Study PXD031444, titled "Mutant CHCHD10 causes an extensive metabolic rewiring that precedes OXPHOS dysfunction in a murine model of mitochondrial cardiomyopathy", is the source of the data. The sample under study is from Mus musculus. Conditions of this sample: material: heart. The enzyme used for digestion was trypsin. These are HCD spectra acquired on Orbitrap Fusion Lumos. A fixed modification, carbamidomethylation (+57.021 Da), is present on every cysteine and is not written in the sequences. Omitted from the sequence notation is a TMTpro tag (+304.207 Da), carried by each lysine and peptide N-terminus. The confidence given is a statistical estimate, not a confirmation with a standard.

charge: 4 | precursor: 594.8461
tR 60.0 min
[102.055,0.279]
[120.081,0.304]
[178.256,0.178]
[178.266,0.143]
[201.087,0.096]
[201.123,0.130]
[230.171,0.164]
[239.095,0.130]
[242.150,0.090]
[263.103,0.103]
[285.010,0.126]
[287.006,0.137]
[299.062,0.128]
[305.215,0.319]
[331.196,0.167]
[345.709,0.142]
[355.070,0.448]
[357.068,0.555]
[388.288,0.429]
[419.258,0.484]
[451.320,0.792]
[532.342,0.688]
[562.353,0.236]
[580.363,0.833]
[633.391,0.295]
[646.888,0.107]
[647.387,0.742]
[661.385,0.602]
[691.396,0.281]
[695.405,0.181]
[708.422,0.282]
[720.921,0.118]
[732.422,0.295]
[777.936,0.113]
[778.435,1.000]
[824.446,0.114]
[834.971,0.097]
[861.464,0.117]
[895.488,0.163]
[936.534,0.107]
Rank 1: NLEAEKFDLQEK (prob. 99%)
PTMs: only the fixed ones
Calculated monoisotopic mass: 2375.3518 Da
Explained intensity: 73%
Bond coverage: 11 of 11
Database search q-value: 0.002
Neutral mass: 2375.355 Da
Specificity: one end was not made by the enzyme
Order not fixed by the main ion series: none
Fragment ions: b(8)++ at 778.435, y(2) at 580.363, y(1) at 451.320, b(6)++ at 647.387, b(2) at 532.342, b(3) at 661.385, b(1) at 419.258, intact tag at 305.215, immonium F at 120.081, a(3) at 633.391, b(4) at 732.422, y(3) at 708.422, y(3)-NH3 at 691.396, immonium E at 102.055, y(2)-H2O at 562.353, internal KFD at 695.405, y(3)-H2O++ at 345.709, b(7)++ at 720.921, b(5) at 861.464, internal EKFD at 824.446, y(5) at 936.534, internal FD at 263.103, b(9)++ at 834.971, internal EA at 201.087, internal LQ at 242.150